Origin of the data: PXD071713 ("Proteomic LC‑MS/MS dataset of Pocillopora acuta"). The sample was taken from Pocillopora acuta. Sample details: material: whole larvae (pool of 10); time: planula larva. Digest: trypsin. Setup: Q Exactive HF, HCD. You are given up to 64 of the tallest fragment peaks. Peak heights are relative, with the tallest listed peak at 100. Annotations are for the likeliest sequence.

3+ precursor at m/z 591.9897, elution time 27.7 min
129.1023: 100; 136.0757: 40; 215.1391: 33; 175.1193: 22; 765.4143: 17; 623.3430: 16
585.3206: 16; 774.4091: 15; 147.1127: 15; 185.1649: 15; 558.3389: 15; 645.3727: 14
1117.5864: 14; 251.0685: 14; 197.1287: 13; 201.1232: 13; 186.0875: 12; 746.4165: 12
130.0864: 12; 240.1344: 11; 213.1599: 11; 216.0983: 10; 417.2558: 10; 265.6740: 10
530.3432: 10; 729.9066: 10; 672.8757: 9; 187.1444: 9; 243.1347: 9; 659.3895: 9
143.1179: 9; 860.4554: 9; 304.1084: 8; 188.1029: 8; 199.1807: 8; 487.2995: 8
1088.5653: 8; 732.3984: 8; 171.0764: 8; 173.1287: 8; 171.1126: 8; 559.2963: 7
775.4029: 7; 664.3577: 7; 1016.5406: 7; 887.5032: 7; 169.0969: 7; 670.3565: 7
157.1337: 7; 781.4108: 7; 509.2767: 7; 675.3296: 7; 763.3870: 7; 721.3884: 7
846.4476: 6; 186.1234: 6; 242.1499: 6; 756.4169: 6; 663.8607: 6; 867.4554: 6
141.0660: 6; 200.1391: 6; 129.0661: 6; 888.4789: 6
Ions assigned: 175.1193 -> y1 +R, 487.2995 -> y4 +QAL, 558.3389 -> y5 +A, 659.3895 -> y6 +T, 746.4165 -> y7 +S, 860.4554 -> y8 +N, 1088.5653 -> y10 +DL, 672.8757 -> y12(2+) +QK, 216.0983 -> b2 +NT, 663.8607 -> y12-18(2+), 664.3577 -> y12-17(2+), 188.1029 -> a2
Best candidate: NTTLQKDLNSTAQALR, probability 90%
Chemical formula: C73H128N24O27
Theoretical neutral mass: 1772.9381 Da
Precursor error: +5.2 ppm
Cleavages seen: 9 of 15
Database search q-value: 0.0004
Precursor neutral mass: 1772.947 Da
Residues whose order the peaks leave open: N1-T2, T3-L4, Q5-K6, D7-L8, Q13-L15